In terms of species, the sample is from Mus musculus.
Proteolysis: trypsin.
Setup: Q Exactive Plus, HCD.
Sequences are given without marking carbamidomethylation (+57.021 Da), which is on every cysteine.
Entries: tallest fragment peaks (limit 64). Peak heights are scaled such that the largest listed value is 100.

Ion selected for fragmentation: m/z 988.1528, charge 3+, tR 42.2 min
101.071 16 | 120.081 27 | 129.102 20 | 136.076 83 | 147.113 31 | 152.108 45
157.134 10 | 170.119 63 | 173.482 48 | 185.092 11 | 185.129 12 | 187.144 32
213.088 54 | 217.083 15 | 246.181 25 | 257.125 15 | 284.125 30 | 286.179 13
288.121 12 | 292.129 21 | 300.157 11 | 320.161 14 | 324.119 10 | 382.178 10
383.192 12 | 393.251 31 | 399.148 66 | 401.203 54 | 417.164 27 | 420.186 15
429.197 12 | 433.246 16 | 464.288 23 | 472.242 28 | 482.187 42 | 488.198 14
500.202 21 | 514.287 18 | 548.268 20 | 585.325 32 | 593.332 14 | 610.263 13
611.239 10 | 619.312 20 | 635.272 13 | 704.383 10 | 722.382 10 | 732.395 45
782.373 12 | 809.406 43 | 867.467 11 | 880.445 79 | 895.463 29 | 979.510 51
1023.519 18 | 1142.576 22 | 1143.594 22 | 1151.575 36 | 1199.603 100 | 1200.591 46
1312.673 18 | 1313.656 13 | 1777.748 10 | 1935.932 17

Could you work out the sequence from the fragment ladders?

Precursor m/z 988.1528 at 3+ works out to 2961.437 Da neutral mass.

The y series is read from the C-terminus and starts from water plus a proton (19.018):
y1 147.113: +128.095 = K
y2 246.181: +99.068 = V
y3 393.251: +147.070 = F
y4 464.288: +71.037 = A
y5 593.332: +129.044 = E
y6 722.382: +129.050 = E
y7 809.406: +87.024 = S
y8 880.445: +71.039 = A
y9 979.510: +99.065 = V
y10 1142.576: +163.066 = Y
y11 1199.603: +57.027 = G
y12 1312.673: +113.070 = L/I
Intact peptide (MH+) less the final y ion: 1649.77 = a gap (residues unknown)

Stepping through the b ions from the N-terminus, beginning from a proton (1.007):
b2 185.129: +184.122 = a gap that fits A + L/I (order open)
b3 300.157: +115.028 = D
b(n) 514.287: +214.130 = a gap that fits L/I + T (order open)
b(n) 585.325: +71.038 = A
b(n) 732.395: +147.070 = F
b(n) 895.463: +163.068 = Y
b(n) 1023.519: +128.056 = Q
b(n) 1151.575: +128.056 = Q

Joining the ladders at b 1151.575 and y 1312.673: 499.20 = a gap (residues unknown)

Sequence with mass gaps: (184.122 Da)D(214.130 Da)AFYQQ(499.20 Da)LGYVASEEAFVK. L = Leu or Ile.

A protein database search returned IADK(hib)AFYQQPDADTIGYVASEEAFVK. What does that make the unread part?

- IA: calculated 184.121, observed 184.122
- K(hib): calculated 214.132, observed 214.130
- PDADT: calculated 499.191, observed 499.20
Total: 2961.428 Da calculated, 2961.437 Da from the precursor.

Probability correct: 0.90
Interpreted peaks: [(101.071, "Q immonium"), (120.081, "F immonium"), (129.102, "y1-H2O"), (136.076, "Y immonium"), (147.113, "y1"), (157.134, "a2"), (185.092, "internal PD-CO"), (185.129, "b2"), (213.088, "internal PD"), (217.083, "internal DT"), (246.181, "y2"), (257.125, "internal QQ"), (284.125, "internal PDA"), (286.179, "internal K(hib)A"), (288.121, "internal ADT"), (292.129, "internal YQ"), (300.157, "b3"), (320.161, "internal GYV"), (382.178, "internal AFY"), (393.251, "y3"), (401.203, "internal ADK(hib)"), (417.164, "internal ASEE"), (420.186, "internal YQQ"), (433.246, "internal K(hib)AF"), (464.288, "y4"), (472.242, "internal ADK(hib)A"), (500.202, "internal PDADT"), (514.287, "b4"), (585.325, "b5"), (593.332, "y5"), (722.382, "y6"), (732.395, "b6"), (809.406, "y7"), (867.467, "a7"), (880.445, "y8"), (895.463, "b7"), (979.510, "y9"), (1023.519, "b8"), (1142.576, "y10"), (1151.575, "b9"), (1199.603, "y11"), (1312.673, "y12")]